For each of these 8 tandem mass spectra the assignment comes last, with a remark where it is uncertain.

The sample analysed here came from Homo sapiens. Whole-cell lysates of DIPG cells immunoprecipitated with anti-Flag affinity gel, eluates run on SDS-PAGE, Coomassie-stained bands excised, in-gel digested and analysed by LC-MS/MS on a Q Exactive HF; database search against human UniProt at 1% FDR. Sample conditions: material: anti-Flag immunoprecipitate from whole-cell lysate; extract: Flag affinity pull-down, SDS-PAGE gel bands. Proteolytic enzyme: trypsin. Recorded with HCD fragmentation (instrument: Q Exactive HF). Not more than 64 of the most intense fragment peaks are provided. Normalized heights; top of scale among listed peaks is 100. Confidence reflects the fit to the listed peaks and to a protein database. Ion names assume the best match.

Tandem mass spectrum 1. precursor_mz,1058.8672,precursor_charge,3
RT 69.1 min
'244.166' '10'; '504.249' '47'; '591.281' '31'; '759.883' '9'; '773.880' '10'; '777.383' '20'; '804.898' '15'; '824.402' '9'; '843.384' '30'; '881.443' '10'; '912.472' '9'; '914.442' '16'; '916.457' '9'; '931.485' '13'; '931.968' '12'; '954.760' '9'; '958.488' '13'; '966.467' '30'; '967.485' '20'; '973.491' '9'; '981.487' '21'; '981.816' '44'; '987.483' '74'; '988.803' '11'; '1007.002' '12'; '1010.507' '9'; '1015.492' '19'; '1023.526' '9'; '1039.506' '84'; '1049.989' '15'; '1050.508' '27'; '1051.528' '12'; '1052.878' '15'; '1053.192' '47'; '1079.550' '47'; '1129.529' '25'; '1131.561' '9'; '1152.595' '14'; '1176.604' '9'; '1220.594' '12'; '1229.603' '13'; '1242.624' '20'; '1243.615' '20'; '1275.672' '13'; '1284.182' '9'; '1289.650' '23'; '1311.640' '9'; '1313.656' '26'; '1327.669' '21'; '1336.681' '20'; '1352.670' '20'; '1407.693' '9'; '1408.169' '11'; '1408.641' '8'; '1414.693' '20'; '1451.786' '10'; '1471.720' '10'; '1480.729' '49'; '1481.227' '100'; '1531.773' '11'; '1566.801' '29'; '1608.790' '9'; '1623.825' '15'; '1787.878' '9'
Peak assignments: 504.249 is y4; 591.281 is y5 +S; 777.383 is y7 +SV; 914.442 is y8 +H; 1015.492 is y9 +T; 1129.529 is y10 +N; 1242.624 is y11 +L; 1313.656 is y12 +A; 1414.693 is y13 +T; 1608.790 is y15 +GH; 804.898 is y15(2+); 1480.729 is y27(2+); 987.483 is y27(3+); 1451.786 is b13; 1566.801 is b14 +D; 1623.825 is b15 +G; 931.485 is b17(2+) +HT; 1023.526 is b19(2+) +AL; 1471.720 is y27-H2O(2+); 958.488 is b18-NH3(2+); 1327.669 is b25-NH3(2+); 1052.878 is precursor-H2O(3+); 1053.192 is precursor-NH3(3+); 1481.227 is y27(2+) M+1
Candidate: TIPELSVRPSELEDGHTALNTHSVSPMEK [90%]

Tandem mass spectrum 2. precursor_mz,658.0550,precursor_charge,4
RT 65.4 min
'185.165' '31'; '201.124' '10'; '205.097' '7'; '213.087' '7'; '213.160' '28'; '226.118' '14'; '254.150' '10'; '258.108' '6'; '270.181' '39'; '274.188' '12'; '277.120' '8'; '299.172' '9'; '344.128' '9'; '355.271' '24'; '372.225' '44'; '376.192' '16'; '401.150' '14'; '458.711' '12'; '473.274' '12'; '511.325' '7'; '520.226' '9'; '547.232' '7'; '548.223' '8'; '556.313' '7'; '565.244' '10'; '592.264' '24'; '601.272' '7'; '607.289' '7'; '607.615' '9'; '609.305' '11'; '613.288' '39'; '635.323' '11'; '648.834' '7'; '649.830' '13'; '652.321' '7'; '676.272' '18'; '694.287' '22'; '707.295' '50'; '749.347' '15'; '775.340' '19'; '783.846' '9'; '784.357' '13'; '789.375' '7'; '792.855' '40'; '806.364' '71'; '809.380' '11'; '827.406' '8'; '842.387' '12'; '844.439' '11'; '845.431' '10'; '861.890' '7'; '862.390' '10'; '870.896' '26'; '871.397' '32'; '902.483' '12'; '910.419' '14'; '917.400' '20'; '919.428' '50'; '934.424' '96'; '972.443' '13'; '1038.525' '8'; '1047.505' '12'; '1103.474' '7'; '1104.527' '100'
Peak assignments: 372.225 is y3 +PQK; 473.274 is y4 +T; 844.439 is y7 +SFH; 1038.525 is y9 +GH; 749.347 is y13(2+); 792.855 is y14(2+) +S; 842.387 is y15(2+) +V; 870.896 is y16(2+) +G; 919.428 is y17(2+) +P; 613.288 is y17(3+); 806.364 is y22(3+); 213.087 is b2 +[Gln->pyro-Glu]-QT; 827.406 is y7-NH3; 783.846 is y14-H2O(2+); 784.357 is y14-NH3(2+); 861.890 is y16-H2O(2+); 862.390 is y16-NH3(2+); 910.419 is y17-H2O(2+); 254.150 is int(VPG); 871.397 is y16(2+) M+1
Candidate: [Gln->pyro-Glu]-QTM[Oxidation]GFEVPGVSSEENGHSFHTPQK [90%]

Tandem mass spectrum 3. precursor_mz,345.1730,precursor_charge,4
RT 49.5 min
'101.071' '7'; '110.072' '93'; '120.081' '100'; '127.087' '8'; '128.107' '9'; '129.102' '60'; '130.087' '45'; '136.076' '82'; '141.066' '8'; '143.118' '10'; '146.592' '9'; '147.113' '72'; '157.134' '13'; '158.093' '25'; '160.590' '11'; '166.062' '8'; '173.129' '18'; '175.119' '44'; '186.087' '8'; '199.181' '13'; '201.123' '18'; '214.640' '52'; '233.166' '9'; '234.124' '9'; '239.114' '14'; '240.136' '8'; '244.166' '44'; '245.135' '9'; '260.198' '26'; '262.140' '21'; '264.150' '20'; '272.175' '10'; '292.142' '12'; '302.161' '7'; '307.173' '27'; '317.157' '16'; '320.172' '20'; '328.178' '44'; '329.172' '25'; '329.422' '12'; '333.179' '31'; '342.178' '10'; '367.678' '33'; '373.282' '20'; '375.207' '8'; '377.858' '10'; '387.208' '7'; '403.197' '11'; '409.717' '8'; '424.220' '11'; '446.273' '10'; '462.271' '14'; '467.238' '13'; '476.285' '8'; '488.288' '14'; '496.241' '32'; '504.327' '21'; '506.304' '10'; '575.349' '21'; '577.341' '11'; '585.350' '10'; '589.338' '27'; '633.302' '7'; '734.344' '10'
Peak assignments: 147.113 is y1 +K; 262.140 is y2 +D; 333.179 is y3 +A; 496.241 is y4 +Y; 633.302 is y5 +H; 317.157 is y5(2+); 734.344 is y6 +T; 367.678 is y6(2+); 424.220 is y7(2+) +L; 377.858 is y9(3+) +HF; 129.102 is y1-H2O; 130.087 is y1-NH3; 320.172 is b3-CH4SO; 467.238 is b4-CH4SO; 329.172 is precursor-CH4SO(4+); 239.114 is int(TH); 110.072 is immonium H; 120.081 is immonium F; 136.076 is immonium Y; 329.422 is precursor-CH4SO(4+) M+1
Candidate: M[Oxidation]VHFLTHYADK [99%]

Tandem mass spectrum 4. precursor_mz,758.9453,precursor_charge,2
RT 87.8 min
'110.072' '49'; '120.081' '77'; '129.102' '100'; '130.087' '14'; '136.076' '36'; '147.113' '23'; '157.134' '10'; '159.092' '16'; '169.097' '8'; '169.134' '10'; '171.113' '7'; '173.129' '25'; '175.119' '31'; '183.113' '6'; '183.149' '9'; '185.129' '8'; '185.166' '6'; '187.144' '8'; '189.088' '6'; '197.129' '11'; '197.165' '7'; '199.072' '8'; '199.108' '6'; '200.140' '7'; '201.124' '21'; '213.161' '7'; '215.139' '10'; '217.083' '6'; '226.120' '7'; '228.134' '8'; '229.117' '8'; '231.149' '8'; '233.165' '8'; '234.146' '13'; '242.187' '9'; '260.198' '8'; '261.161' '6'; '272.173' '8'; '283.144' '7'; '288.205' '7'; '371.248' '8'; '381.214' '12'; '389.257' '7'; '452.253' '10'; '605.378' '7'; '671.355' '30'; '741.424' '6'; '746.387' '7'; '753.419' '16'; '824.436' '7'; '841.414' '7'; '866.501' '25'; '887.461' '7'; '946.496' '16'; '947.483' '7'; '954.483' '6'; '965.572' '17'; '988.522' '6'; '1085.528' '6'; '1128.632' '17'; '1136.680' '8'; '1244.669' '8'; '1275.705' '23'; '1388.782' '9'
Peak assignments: 147.113 is y1 +K; 234.146 is y2 +S; 381.214 is y3 +F; 452.253 is y4 +A; 753.419 is y7 +STL; 866.501 is y8 +L; 965.572 is y9 +V; 1128.632 is y10 +Y; 1275.705 is y11 +F; 1388.782 is y12 +L; 242.187 is b2 +KL; 389.257 is b3 +F; 1136.680 is b10; 129.102 is y1-H2O; 130.087 is y1-NH3; 371.248 is b3-H2O; 120.081 is immonium F; 136.076 is immonium Y
Candidate: KLFYVLSTLAFSK [99%]

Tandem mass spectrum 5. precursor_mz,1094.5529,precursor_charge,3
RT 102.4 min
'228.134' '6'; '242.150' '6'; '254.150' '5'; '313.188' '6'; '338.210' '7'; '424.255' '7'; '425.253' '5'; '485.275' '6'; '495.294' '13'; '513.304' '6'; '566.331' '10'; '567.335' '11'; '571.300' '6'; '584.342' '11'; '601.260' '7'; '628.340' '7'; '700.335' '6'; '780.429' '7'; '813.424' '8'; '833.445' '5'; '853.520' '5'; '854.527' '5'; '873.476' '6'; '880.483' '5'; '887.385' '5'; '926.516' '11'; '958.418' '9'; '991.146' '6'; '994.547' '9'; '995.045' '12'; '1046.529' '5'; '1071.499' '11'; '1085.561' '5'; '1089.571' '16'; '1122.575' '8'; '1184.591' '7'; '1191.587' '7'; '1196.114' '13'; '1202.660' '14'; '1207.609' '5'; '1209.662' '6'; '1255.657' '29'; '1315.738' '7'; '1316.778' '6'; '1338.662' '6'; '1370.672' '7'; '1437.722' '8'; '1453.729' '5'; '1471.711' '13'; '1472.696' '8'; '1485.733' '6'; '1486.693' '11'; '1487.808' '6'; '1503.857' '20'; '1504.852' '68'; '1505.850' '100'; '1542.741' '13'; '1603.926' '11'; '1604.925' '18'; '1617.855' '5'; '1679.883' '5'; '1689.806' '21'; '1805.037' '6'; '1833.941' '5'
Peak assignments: 571.300 is y4; 700.335 is y5 +E; 813.424 is y6 +L; 926.516 is y7 +L; 1089.571 is y8 +Y; 1202.660 is y9 +L; 1315.738 is y10 +L; 1617.855 is y13 +SSQ; 1833.941 is y15 +SE
Candidate: VVIPM[Oxidation]ENIQNMYSESSQLLYLLEHTWK [50%]; VVIPMENIQNM[Oxidation]YSESSQLLYLLEHTWK [40%]
Localization is not certain.

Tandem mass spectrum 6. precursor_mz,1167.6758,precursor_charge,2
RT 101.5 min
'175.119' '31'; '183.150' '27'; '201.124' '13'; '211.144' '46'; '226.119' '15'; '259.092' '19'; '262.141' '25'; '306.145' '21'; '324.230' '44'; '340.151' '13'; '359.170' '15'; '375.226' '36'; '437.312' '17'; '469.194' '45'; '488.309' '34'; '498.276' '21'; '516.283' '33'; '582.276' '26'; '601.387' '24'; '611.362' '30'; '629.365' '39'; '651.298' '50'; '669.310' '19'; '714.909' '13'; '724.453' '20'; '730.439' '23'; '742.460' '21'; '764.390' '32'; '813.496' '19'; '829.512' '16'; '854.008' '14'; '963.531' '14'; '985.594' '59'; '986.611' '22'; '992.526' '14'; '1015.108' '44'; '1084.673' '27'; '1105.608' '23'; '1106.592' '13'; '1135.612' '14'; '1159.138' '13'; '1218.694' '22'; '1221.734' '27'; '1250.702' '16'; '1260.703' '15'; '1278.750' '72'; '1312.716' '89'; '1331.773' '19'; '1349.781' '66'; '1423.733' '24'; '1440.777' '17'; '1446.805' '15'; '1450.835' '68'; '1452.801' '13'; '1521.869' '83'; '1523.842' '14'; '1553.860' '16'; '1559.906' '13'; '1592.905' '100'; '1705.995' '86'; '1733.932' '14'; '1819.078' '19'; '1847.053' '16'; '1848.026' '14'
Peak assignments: 262.141 is y2 +DK; 375.226 is y3 +L; 488.309 is y4 +L; 601.387 is y5 +I; 730.439 is y6 +E; 829.512 is y7 +V; 985.594 is y9 +GV; 1084.673 is y10 +V; 1221.734 is y11 +H; 611.362 is y11(2+); 1278.750 is y12 +G; 1450.835 is y14 +TA; 1521.869 is y15 +A; 1592.905 is y16 +A; 1705.995 is y17 +L; 1819.078 is y18 +I; 1015.108 is y20(2+) +PL; 306.145 is b3 +GFT; 516.283 is b5 +PL; 629.365 is b6 +I; 742.460 is b7 +L; 813.496 is b8 +A; 1250.702 is b13; 1349.781 is b14 +V; 1733.932 is b18; 1847.053 is b19 +I; 498.276 is b5-H2O; 724.453 is b7-H2O; 1331.773 is b14-H2O; 183.150 is int(PL-CO); 211.144 is int(PL); 324.230 is int(PLI); 437.312 is int(PLIL)
Candidate: GFTPLILAATAGHVGVVEILLDK [99%]

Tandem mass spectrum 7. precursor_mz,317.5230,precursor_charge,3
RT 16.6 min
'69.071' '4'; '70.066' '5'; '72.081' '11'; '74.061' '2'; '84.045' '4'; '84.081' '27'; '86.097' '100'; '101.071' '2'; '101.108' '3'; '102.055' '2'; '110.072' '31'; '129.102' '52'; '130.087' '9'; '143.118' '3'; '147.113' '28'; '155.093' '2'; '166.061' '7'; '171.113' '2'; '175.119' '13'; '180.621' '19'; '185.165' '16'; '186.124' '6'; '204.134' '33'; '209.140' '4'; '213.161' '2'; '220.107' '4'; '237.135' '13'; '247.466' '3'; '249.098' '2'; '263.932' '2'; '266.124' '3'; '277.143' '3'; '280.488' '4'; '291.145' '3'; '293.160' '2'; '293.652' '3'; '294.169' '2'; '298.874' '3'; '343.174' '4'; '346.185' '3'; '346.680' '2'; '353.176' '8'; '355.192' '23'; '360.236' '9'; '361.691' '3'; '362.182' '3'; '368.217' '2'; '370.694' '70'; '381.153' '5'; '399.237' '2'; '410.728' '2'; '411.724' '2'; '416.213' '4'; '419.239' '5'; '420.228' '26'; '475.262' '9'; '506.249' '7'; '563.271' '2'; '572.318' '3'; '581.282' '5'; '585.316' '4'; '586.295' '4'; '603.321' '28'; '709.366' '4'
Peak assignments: 147.113 is y1 +K; 74.061 is y1(2+); 204.134 is y2 +G; 416.213 is y4 +PD; 572.318 is y5 +R; 709.366 is y6 +H; 355.192 is y6(2+); 419.239 is y7(2+) +K; 129.102 is y1-H2O; 130.087 is y1-NH3; 186.124 is y2-H2O; 346.185 is y6-H2O(2+); 346.680 is y6-NH3(2+); 410.728 is y7-NH3(2+); 506.249 is int(HRPD); 70.066 is immonium P; 84.081 is immonium K-NH3; 86.097 is immonium L/I; 101.108 is immonium K; 110.072 is immonium H
Candidate: LKHRPDGK [99%]

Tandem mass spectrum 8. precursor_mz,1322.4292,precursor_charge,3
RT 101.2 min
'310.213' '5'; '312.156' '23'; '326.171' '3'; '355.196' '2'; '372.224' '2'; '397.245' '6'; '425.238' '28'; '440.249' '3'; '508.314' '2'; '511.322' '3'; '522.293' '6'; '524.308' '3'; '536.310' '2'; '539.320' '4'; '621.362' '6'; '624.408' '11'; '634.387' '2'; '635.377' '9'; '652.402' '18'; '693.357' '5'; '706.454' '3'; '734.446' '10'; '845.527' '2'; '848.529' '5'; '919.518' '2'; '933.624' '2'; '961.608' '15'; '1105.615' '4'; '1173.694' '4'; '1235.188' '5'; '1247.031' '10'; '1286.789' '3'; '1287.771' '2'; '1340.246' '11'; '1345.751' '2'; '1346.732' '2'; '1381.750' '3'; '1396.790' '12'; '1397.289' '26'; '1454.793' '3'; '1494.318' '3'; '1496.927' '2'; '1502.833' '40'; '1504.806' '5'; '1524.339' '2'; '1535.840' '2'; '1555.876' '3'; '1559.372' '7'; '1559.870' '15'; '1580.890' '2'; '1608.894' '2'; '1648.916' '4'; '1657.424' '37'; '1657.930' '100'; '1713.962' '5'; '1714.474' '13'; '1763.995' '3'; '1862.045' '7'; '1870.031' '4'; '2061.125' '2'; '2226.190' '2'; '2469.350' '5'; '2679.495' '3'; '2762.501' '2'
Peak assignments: 372.224 is y3 +QPK; 693.357 is y6 +SSF; 919.518 is y8 +LI; 1345.751 is y12; 1555.876 is y14 +PL; 2469.350 is y22; 1235.188 is y22(2+); 2679.495 is y24 +PL; 1340.246 is y24(2+); 1396.790 is y25(2+) +L; 1502.833 is y27(2+) +PD; 1559.372 is y28(2+) +L; 1608.894 is y29(2+) +V; 1657.424 is y30(2+) +P; 1713.962 is y31(2+) +L; 440.249 is b4; 539.320 is b5 +V; 652.402 is b6 +L; 848.529 is b8 +PV; 961.608 is b9 +L; 1173.694 is b11 +PD; 1286.789 is b12 +L; 1496.927 is b14 +PL; 355.196 is y3-NH3; 1494.318 is y27-NH3(2+); 1648.916 is y30-NH3(2+); 522.293 is b5-NH3; 634.387 is b6-H2O; 635.377 is b6-NH3; 511.322 is a5; 624.408 is a6; 310.213 is int(VLP); 312.156 is int(VPD); 326.171 is int(LPD); 425.238 is int(PDVL); 508.314 is int(PLPSL); 536.310 is int(PDLPL); 621.362 is int(PDVLPV); 1397.289 is y25(2+) M+1; 1559.870 is y28(2+) M+1; 1657.930 is y30(2+) M+1; 1714.474 is y31(2+) M+1
Candidate: KVPDVLPVLPDLPLPAIQANYRPLPSLELISSFQPK [90%]